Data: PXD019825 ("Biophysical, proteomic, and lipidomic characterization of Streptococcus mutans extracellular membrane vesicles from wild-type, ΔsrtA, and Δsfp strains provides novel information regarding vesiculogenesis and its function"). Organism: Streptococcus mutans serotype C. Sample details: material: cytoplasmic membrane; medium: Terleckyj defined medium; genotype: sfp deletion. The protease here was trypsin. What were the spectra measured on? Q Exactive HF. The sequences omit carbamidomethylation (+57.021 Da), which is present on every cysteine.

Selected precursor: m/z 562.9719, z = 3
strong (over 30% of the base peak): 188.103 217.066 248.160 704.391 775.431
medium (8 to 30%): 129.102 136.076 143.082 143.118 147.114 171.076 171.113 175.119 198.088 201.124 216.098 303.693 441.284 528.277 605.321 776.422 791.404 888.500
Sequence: NTLDLNQIAVNKDTK [near certain, 99%]
Elemental formula: C71H123N21O26; Theoretical neutral mass: 1685.8948 Da; Precursor mass error: -0.6 ppm; Bonds covered: 7 of 14; Organism: Streptococcus mutans; Observed mass: 1685.894 Da
Matched peaks:
| m/z | ion |
|---|---|
| 129.102 | y1-H2O |
| 143.118 | internal AV-CO |
| 147.114 | y1 |
| 171.113 | internal AV |
| 188.103 | a2 |
| 198.088 | b2-H2O |
| 216.098 | b2 |
| 248.160 | y2 |
| 605.321 | y5 |
| 704.391 | y6 |
| 775.431 | y7 |
| 888.500 | y8 |